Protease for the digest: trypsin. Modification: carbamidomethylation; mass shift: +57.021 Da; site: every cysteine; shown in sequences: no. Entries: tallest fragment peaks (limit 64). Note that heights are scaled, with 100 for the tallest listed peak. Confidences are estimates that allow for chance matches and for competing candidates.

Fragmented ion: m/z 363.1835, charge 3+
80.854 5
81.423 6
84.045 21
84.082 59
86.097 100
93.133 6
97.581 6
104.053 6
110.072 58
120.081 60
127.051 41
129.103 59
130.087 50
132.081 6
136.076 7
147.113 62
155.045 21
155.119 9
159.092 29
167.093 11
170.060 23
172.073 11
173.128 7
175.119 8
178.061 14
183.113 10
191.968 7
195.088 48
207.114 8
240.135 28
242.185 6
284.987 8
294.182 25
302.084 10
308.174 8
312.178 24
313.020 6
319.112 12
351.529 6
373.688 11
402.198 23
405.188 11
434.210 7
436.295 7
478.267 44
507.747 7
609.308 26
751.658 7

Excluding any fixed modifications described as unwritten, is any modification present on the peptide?
No, there is none to report.

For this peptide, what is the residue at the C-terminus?
K, that is, lysine.

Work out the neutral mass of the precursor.
In daltons, 1086.529, from (m/z − 1.00728) × 3.

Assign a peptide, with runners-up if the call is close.
1. GNIGHMPSFK	near certain, 99%

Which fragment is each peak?
84.08  immonium K-NH3
86.10  immonium L/I
104.05  immonium M
110.07  immonium H
120.08  immonium F
129.10  y1-H2O
130.09  y1-NH3
147.11  y1
155.05  b2-NH3
167.09  int. GH-CO
172.07  b2
195.09  int. GH
294.18  y2
308.17  int. IGH
373.69  y6^2
402.20  y7^2
478.27  y4
609.31  y5